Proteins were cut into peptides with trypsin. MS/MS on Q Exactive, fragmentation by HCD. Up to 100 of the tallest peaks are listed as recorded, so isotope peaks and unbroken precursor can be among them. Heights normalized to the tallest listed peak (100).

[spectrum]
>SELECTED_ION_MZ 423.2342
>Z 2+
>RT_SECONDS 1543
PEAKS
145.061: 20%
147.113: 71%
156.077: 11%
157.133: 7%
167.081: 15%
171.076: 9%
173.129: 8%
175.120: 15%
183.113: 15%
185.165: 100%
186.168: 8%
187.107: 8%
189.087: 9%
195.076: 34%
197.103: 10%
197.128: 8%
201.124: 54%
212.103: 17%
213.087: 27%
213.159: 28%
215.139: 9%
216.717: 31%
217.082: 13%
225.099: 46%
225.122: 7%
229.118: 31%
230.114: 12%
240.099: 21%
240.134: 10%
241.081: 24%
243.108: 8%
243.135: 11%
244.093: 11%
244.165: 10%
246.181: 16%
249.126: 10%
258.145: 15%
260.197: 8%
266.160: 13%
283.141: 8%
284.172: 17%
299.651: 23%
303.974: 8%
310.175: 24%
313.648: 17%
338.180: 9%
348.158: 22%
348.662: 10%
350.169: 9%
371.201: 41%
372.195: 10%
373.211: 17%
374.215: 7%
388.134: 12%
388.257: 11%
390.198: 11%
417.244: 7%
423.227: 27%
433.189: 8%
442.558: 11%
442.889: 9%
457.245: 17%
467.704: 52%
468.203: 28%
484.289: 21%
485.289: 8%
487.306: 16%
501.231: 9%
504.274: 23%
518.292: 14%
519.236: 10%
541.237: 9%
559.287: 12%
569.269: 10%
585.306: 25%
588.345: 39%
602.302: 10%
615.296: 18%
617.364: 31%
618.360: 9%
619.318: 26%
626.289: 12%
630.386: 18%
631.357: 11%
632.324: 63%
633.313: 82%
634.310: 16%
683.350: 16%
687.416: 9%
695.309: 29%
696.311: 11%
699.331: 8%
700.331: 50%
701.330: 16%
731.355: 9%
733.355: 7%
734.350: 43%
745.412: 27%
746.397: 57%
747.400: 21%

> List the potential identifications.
{"VLEEEVK": "98%"}

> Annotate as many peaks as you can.
- 185.165: a2
- 633.313: y5
- 147.113: y1
- 746.397: y6
- 213.159: b2
- 504.274: y4
- 747.400: y6 isotope
- 615.296: y5-H2O
- 246.181: y2
- 388.134: int(EEE)
- 186.168: a2 isotope